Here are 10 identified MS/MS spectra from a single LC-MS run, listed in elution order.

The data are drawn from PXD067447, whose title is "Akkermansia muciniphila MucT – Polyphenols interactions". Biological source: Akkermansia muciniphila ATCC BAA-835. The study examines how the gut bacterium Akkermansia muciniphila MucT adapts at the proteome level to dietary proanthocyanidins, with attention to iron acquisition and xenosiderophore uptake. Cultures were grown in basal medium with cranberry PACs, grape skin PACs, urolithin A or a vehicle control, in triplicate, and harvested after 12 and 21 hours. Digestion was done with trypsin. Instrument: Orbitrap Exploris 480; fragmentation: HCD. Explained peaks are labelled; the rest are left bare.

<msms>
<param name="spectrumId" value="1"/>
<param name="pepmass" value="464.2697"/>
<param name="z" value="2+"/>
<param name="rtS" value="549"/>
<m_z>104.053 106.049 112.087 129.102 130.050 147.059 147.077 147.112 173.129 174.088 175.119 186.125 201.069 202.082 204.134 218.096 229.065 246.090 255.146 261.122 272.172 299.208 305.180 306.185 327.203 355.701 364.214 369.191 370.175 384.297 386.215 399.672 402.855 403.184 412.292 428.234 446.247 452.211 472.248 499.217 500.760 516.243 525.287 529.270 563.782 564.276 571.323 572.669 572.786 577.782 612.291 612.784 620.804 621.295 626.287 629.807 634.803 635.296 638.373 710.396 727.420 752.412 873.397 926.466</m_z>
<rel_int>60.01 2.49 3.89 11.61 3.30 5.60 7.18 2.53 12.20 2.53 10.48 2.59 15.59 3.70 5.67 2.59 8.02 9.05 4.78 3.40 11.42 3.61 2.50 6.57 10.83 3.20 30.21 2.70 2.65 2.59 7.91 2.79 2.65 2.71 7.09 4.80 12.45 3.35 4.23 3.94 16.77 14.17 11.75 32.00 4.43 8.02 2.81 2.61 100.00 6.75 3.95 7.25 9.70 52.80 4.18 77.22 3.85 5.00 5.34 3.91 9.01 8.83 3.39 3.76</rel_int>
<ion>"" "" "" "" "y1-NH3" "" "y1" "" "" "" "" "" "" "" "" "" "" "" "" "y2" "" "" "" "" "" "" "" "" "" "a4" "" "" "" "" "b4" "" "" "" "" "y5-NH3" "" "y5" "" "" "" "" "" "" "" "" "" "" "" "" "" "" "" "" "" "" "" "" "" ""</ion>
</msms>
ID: LKAVPASNQ (fairly high)

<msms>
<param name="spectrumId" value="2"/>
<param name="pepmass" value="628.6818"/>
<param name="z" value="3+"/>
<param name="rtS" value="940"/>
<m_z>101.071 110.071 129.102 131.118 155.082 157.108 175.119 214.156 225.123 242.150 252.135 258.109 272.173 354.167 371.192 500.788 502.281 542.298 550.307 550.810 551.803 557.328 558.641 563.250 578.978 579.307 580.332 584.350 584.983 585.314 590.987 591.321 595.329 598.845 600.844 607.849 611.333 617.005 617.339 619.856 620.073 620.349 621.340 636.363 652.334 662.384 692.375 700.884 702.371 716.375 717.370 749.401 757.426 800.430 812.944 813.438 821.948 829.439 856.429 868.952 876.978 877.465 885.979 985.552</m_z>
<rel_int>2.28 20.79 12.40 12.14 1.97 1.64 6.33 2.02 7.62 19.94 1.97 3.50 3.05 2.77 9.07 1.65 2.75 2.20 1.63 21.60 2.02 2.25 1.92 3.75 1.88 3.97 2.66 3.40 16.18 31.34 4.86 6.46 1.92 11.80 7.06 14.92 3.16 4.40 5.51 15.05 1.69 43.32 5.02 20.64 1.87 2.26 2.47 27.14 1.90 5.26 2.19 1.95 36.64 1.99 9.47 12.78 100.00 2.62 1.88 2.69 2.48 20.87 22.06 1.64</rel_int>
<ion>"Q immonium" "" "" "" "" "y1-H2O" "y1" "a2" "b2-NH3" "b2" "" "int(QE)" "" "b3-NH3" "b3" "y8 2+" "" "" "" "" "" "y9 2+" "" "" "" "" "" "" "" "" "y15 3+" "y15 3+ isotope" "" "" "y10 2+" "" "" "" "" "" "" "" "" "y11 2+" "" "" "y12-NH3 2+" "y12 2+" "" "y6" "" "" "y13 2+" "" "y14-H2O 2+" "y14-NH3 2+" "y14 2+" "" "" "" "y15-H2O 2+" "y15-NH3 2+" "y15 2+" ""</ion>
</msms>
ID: IQELEASLKRPSQQTR (high)

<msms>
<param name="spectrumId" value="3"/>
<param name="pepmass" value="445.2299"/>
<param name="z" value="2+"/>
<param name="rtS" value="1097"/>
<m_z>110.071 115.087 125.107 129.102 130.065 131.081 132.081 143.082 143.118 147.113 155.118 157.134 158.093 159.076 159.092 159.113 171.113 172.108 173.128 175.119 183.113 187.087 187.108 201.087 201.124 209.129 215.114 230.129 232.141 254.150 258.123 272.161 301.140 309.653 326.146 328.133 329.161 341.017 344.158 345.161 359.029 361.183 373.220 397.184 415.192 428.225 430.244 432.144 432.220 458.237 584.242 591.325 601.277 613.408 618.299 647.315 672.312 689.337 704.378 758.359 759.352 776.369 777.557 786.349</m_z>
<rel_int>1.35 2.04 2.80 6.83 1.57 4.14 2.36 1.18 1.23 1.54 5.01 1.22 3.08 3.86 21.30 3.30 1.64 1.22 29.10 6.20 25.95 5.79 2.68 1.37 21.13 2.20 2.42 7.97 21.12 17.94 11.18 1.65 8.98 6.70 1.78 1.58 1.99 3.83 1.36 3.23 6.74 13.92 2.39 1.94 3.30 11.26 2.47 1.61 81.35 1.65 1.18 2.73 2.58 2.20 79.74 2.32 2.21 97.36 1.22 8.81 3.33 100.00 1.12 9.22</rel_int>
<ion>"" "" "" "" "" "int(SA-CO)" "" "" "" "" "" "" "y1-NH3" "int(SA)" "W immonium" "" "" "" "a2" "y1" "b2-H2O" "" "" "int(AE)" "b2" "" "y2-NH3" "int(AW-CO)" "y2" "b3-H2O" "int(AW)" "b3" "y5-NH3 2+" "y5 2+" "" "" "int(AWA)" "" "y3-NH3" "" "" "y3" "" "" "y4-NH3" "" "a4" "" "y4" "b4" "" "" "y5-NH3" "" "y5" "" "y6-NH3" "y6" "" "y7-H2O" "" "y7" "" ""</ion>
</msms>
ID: LSAWAEGR (high)

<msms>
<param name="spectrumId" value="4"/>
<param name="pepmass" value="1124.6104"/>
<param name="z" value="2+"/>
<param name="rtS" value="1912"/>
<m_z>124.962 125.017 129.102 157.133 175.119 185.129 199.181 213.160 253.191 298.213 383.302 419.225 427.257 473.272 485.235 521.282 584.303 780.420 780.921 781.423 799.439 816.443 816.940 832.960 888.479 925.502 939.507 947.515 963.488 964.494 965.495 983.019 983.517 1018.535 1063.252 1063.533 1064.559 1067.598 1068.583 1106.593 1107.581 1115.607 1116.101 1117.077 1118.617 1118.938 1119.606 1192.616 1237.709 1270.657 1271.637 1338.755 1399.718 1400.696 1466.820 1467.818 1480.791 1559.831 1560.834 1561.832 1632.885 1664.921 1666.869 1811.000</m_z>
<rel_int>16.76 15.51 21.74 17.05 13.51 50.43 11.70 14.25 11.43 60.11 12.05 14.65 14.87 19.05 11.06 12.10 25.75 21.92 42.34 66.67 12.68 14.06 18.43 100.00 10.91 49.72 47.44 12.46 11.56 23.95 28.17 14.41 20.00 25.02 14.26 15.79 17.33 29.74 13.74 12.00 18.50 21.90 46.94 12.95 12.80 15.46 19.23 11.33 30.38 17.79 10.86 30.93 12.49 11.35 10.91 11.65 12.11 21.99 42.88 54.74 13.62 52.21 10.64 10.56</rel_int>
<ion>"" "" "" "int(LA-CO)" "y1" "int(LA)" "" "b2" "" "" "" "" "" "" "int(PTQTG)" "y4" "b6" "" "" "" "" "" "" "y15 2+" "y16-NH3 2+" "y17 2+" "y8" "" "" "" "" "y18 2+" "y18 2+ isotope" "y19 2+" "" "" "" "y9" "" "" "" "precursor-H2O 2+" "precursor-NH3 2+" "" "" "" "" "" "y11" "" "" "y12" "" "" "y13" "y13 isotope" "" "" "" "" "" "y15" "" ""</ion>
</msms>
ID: VLADGQPTQTGLKGTFLFQAR (high)

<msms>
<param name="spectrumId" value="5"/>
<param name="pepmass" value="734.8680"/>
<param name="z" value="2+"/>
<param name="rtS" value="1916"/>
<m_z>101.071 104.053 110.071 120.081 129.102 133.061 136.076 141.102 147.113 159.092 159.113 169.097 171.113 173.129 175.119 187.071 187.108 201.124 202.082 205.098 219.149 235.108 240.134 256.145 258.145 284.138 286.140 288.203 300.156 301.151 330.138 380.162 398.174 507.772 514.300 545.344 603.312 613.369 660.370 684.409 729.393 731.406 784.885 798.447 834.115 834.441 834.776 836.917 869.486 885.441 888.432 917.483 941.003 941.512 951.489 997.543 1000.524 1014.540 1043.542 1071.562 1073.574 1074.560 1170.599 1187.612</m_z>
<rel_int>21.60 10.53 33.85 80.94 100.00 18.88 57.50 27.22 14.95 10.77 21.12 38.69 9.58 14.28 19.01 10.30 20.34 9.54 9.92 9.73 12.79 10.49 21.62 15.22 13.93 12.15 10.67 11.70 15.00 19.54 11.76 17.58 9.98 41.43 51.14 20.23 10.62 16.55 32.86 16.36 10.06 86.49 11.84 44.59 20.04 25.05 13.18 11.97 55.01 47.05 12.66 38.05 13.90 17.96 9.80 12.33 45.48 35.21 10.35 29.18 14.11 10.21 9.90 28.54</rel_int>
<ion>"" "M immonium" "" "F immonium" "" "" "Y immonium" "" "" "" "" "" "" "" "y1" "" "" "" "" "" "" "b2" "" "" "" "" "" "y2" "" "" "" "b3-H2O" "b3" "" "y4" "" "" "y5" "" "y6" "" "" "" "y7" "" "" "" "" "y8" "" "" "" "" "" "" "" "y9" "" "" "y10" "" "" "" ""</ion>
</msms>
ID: FSYAMANAVPEIR (high)

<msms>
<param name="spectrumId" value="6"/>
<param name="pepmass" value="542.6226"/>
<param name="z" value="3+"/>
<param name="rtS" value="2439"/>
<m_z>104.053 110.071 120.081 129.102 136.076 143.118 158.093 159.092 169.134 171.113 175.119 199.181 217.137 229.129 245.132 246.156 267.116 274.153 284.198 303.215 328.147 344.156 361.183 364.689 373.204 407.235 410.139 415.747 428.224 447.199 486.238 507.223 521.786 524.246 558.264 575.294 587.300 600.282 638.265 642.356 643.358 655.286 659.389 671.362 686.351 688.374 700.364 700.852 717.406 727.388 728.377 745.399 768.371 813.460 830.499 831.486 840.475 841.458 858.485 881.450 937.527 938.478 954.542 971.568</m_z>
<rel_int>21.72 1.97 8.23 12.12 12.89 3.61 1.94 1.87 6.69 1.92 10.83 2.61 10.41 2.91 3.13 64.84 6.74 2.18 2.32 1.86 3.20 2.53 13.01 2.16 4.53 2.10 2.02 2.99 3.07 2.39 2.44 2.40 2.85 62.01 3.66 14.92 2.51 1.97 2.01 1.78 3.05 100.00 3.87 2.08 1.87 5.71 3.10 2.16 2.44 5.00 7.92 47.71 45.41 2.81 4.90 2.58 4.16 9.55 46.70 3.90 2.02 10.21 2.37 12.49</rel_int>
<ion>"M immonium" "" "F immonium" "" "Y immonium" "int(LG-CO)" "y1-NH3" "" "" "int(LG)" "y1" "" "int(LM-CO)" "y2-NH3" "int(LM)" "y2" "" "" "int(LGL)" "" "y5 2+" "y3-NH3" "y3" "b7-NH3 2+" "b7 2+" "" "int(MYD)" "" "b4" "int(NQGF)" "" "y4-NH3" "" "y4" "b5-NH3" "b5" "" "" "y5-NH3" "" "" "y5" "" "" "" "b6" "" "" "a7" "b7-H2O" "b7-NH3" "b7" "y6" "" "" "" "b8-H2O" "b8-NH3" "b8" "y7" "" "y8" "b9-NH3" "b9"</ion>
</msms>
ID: KNQGFLGLLMYDAR (high)

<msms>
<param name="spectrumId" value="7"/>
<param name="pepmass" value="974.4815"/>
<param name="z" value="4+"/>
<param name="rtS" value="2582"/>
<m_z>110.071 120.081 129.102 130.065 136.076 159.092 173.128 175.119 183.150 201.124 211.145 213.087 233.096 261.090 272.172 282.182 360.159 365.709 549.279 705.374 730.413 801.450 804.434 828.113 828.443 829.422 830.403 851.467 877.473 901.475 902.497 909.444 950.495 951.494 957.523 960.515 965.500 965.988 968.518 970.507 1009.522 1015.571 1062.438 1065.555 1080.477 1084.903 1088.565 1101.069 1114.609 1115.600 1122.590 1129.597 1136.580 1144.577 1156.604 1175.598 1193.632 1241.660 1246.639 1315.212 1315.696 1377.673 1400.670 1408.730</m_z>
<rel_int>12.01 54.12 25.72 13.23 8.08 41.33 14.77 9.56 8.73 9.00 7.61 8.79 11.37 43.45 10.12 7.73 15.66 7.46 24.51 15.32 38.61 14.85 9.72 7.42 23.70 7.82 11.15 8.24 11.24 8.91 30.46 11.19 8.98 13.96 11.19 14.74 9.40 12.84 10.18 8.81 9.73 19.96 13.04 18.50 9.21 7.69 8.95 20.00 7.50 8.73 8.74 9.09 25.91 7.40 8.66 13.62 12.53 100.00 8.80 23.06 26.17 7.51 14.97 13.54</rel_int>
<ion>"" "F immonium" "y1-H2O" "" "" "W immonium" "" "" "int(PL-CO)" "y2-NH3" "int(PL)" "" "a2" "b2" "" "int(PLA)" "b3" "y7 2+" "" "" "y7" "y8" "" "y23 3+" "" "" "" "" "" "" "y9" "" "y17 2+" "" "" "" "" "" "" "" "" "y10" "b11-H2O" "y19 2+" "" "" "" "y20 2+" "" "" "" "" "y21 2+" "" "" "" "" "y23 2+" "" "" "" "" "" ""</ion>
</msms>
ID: MEVSTSTDGATWFPLAATENMPKEWVITAPEGTKAK (fairly high)

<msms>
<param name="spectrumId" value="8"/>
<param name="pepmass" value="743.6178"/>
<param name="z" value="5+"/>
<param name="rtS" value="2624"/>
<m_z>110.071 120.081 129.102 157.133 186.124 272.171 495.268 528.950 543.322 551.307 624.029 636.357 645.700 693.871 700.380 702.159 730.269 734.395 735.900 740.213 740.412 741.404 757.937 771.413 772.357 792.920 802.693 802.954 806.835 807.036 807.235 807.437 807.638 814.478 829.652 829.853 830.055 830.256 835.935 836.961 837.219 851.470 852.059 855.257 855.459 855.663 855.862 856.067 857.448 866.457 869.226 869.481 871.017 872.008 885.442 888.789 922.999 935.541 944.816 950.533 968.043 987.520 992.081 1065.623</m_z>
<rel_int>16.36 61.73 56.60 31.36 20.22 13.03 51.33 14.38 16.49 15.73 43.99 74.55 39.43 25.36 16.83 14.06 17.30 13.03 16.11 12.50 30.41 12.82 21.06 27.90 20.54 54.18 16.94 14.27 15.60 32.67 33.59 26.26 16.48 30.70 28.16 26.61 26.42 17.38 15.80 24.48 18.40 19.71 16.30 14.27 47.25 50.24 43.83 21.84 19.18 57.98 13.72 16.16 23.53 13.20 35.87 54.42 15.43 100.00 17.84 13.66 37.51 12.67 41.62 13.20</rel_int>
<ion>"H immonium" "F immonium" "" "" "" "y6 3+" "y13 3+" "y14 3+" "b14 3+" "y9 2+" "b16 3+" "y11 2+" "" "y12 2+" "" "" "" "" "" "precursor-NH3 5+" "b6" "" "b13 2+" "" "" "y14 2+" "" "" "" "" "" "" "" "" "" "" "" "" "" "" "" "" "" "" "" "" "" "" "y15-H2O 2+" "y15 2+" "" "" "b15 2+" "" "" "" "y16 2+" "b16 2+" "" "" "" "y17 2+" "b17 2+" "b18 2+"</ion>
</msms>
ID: KVHFIDGRLPHTLLLEIFTPDGIGTEIIREQR (fairly high)

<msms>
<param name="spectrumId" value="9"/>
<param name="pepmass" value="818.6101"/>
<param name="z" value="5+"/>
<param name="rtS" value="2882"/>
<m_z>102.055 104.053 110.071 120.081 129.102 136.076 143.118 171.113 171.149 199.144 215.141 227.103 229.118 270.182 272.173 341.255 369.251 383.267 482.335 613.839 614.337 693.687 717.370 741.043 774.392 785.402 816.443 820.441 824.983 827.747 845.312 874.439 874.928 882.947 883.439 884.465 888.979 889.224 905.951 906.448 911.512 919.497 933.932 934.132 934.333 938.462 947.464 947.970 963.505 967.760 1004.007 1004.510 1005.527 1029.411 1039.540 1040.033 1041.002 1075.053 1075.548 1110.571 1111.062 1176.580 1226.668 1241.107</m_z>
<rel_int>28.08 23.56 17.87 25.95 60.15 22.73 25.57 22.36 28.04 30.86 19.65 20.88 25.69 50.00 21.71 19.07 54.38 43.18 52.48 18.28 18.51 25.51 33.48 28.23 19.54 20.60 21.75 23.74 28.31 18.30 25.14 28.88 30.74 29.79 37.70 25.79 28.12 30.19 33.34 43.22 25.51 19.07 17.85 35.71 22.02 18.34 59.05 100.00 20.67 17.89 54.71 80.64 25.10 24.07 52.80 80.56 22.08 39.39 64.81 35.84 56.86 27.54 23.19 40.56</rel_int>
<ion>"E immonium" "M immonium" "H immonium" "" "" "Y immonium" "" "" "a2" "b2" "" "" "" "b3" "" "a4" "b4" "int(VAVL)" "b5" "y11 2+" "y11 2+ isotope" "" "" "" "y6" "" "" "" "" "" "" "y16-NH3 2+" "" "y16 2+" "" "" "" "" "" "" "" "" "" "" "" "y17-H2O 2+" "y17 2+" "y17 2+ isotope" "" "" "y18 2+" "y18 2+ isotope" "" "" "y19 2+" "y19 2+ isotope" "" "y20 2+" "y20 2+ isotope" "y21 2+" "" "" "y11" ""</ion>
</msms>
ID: VVAVLPEEGMDADALVEMAAALEQGSEHPVGKAVYEHAR (fairly high)

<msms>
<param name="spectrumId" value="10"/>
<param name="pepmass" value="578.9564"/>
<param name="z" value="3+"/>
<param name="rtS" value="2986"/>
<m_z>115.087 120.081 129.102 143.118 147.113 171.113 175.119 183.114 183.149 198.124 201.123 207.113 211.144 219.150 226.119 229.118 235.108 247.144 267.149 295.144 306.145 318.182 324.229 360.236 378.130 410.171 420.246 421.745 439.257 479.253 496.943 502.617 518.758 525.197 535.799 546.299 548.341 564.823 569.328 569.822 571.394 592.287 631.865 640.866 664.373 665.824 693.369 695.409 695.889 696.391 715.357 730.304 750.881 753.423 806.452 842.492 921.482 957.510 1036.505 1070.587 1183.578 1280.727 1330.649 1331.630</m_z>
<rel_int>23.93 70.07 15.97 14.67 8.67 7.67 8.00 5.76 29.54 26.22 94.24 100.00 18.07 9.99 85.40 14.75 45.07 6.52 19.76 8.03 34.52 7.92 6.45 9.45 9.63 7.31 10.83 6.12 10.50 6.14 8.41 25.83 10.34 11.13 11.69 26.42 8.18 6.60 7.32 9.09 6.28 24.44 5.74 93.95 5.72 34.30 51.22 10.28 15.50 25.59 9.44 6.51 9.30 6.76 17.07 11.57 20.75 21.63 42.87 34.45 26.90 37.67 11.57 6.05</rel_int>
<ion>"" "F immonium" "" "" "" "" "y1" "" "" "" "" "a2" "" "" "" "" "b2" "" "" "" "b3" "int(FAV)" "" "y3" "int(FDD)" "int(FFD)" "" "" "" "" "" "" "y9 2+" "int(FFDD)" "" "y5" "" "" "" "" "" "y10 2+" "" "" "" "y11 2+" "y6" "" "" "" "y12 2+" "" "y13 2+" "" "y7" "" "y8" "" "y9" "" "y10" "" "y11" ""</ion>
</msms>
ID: SFAVFFDDIFGEGKR (high)
Likely also present: DLPQPILDFFKTATK/3 at m/z 578.66, with y1 147.113, b2 229.118, y4 420.246, y5 548.341, y6 695.409, y8 957.510, y9 1070.587, y11 1280.727